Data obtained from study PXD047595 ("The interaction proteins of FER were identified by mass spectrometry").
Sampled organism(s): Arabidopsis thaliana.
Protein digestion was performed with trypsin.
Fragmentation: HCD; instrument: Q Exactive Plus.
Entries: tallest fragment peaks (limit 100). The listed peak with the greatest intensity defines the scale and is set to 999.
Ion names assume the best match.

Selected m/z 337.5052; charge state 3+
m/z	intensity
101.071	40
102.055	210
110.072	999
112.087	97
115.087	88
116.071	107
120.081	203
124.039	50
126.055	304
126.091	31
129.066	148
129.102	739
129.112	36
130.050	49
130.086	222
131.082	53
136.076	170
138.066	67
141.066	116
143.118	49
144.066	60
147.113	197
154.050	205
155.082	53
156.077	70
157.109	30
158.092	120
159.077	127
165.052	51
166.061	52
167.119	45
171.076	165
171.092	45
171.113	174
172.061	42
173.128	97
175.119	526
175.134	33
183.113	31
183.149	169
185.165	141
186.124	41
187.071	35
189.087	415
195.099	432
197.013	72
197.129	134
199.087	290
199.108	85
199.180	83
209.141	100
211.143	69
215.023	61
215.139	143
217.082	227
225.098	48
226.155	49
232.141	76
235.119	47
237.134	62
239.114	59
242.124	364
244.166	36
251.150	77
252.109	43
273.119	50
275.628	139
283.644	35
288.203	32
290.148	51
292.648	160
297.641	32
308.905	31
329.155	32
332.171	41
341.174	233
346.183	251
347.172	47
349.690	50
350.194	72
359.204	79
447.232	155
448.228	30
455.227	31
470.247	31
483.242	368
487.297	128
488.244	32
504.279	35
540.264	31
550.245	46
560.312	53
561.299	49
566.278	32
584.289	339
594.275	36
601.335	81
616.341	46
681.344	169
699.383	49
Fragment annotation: y1 +R 175.119; y2 +G 232.141; y3 +N 346.183; y4 +H 483.242; y4++ 242.124; y5 +T 584.289; y5++ 292.648; y6 +P 681.344; y6++ 341.174; b2 +SE 217.082; y1-H2O 157.109; y1-NH3 158.092; y3-NH3 329.155; y5-H2O 566.278; y5-H2O++ 283.644; y6-H2O++ 332.171; a2 189.087; imm E 102.055; imm H 110.072; imm R-NH3 112.087; imm R 129.112
Candidate: SEIPTHNGR
Confidence in the match: 99%
Modifications: none | Molecular formula: C41H67N15O15 | Theoretical neutral mass: 1009.4941 Da | Matched intensity: 39% | Cleavages seen: 7 of 8 | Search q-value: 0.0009